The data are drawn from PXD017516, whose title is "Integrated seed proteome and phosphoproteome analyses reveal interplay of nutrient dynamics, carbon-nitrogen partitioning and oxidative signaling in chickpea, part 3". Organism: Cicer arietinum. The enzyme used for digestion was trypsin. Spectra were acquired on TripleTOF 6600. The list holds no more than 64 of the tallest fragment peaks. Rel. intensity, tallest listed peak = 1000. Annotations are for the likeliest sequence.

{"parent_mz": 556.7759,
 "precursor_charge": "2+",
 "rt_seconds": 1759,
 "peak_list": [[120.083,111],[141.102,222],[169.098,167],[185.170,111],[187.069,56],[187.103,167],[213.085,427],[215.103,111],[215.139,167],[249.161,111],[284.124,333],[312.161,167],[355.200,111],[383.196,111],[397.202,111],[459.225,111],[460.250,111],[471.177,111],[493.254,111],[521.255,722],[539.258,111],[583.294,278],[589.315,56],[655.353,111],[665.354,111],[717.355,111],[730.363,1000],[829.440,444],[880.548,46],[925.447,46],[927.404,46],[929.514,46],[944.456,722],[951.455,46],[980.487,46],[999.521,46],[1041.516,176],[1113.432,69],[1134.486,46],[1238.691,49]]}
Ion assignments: 583.294 (y4), 730.363 (y5 +F), 829.440 (y6 +V), 944.456 (y7 +D), 1041.516 (y8 +P), 521.255 (y8++), 169.098 (b2 +AP), 284.124 (b3 +D), 383.196 (b4 +V), 141.102 (a2), 355.200 (a4), 215.103 (int DV), 459.225 (int PDVF), 120.083 (Imm-F)
Possible peptides:
#1 APDVFYC[Carbamidomethyl]LK: high
Chemical formula: C52H77N11O14S
Precursor mass error: +0.0 ppm
Bond coverage: 5 of 8
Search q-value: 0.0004